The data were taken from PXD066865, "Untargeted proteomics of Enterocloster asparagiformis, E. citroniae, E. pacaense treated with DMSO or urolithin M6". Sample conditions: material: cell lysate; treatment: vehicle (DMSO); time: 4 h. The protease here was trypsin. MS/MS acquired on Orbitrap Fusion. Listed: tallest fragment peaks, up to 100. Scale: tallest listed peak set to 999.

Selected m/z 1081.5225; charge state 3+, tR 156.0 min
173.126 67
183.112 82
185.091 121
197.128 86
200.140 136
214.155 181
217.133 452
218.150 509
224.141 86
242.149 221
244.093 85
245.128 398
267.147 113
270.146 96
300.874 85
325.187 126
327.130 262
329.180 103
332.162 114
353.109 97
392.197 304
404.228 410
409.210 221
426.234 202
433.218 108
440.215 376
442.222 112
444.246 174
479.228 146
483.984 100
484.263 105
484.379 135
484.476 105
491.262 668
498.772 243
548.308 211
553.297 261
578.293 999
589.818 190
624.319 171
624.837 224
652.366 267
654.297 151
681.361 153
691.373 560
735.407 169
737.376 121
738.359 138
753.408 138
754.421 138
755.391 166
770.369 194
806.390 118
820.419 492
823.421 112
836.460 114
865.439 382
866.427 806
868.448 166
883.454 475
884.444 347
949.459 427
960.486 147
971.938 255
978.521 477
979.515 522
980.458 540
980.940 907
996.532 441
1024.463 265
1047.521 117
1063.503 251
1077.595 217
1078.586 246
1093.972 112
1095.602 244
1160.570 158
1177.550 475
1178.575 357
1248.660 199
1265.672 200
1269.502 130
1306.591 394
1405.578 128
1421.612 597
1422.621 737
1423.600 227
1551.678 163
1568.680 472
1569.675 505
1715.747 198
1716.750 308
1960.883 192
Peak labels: 185.091 = internal-SP, 200.140 = y2-H2O, 214.155 = a2, 217.133 = internal-PF-CO, 218.150 = y2, 224.141 = b2-H2O, 242.149 = b2, 244.093 = internal-EN, 245.128 = internal-PF, 325.187 = b3-H2O, 327.130 = internal-PDN, 332.162 = internal-SPF, 392.197 = internal-PFF, 404.228 = y3, 426.234 = b4-H2O, 440.215 = internal-PDNL, 444.246 = b4, 479.228 = internal-SPFF, 491.262 = y4, 553.297 = internal-PDNLI, 578.293 = y5, 652.366 = internal-PDNLIV, 691.373 = y6, 770.369 = b7, 820.419 = y7, 865.439 = b8-H2O, 866.427 = b8-NH3, 883.454 = b8, 949.459 = y8, 971.938 = y16-NH3++, 978.521 = b9-H2O, 979.515 = b9-NH3, 996.532 = b9, 1063.503 = y9, 1077.595 = b10-H2O, 1078.586 = b10-NH3, 1095.602 = b10, 1177.550 = y10, 1265.672 = b12-H2O, 1306.591 = y11, 1421.612 = y12, 1422.621 = y12 isotope, 1551.678 = y13-NH3, 1568.680 = y13, 1569.675 = y13 isotope, 1715.747 = y14, 1716.750 = y14 isotope
Likeliest peptide: QLTTPDNLIVTSPFFFDENNEELSSWAK 0.99
Formula: C147H216N34O49
Monoisotopic mass: 3241.5455 Da
Matched intensity: 67%
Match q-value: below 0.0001
From protein: ABC transporter substrate-binding protein (WMQ36_19640, A0ABV1DDF7)
Location: 273-300
Observed mass: 3241.546 Da
Residues whose order the peaks leave open: Q1-L2, P5-N7, T11-F14, A27-K28